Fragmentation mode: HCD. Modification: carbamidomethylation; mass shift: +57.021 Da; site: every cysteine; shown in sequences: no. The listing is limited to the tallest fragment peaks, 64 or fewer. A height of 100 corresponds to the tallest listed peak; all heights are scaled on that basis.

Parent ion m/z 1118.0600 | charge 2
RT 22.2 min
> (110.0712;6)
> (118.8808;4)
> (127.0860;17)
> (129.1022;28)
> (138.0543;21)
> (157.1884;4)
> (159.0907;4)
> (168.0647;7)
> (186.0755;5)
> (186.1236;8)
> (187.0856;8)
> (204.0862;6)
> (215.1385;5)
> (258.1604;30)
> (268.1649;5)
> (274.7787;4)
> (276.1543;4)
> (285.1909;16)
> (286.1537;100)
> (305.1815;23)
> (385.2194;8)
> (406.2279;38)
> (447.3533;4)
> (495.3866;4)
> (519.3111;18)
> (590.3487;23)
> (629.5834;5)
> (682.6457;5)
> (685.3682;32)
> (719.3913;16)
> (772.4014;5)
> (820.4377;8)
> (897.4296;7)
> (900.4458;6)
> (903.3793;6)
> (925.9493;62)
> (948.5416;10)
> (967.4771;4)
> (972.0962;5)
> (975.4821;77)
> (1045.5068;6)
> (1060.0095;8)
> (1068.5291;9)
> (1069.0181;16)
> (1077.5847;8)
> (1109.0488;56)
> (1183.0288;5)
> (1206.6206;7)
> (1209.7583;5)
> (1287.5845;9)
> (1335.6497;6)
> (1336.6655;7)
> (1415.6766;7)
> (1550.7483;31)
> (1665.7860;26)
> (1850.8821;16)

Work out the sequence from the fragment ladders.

For the precursor at m/z 1118.0600 in charge state 2+, the neutral mass is 2234.105 Da.

y ions in order from the C-terminus, measured from water plus a proton (19.018):
y? 305.1815: +286.1637 = a stretch that the mass alone does not identify
y? 406.2279: +101.0464 = T
y? 519.3111: +113.0832 = L/I
y? 590.3487: +71.0376 = A
y? 719.3913: +129.0426 = E
y? 820.4377: +101.0464 = T
y? 948.5416: +128.1039 = K
y? 1077.5847: +129.0431 = E
y? 1206.6206: +129.0359 = E
y? 1335.6497: +129.0291 = E
y? 1550.7483: +215.0986 = possibly N + T, or Q + S (order not shown)
y? 1665.7860: +115.0377 = D
From the last y ion to the intact peptide (MH+): 569.33 = a stretch that the mass alone does not identify

b ions in order from the N-terminus, measured from a proton (1.007):
b2 286.1537: +285.1464 = possibly E + R, or V + W (order not shown)
b3 385.2194: +99.0657 = V
b? 685.3682: +300.1488 = a stretch that the mass alone does not identify
b? 772.4014: +87.0332 = S
b? 900.4458: +128.0444 = Q
b? 1287.5845: +387.1387 = a stretch that the mass alone does not identify
b? 1415.6766: +128.0921 = K

Across the two ladders, b 385.2194 to the complement of y 1665.7860: 185.11 = possibly G + K (order not shown)

Sequence with mass gaps: [285.1464]V[185.11]DSQEEEKTEALT[286.1637]. L stands for leucine or isoleucine, which have the same mass.

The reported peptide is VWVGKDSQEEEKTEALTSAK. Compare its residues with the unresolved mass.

VW accounts for the 285.1464 gap (calc. 285.148).
GK accounts for the 185.11 gap (calc. 185.116).
SAK accounts for the 286.1637 gap (calc. 286.164).
Calculated mass 2234.107 Da; observed 2234.105 Da.

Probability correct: 99%
Interpreted peaks:
- 129.1022: y1-H2O
- 159.0907: Imm-W
- 186.1236: int. GK
- 215.1385: int. LT
- 258.1604: a2
- 285.1909: int. VGK
- 286.1537: b2
- 305.1815: y3
- 385.2194: b3
- 406.2279: y4
- 519.3111: y5
- 590.3487: y6
- 685.3682: b6
- 719.3913: y7
- 772.4014: b7
- 820.4377: y8
- 897.4296: y16++
- 900.4458: b8
- 925.9493: y17++
- 948.5416: y9
- 975.4821: y18++
- 1060.0095: y19-NH3++
- 1068.5291: y19++
- 1077.5847: y10
- 1109.0488: parent-H2O++
- 1206.6206: y11
- 1287.5845: b11
- 1335.6497: y12
- 1415.6766: b12
- 1550.7483: y14
- 1665.7860: y15
- 1850.8821: y17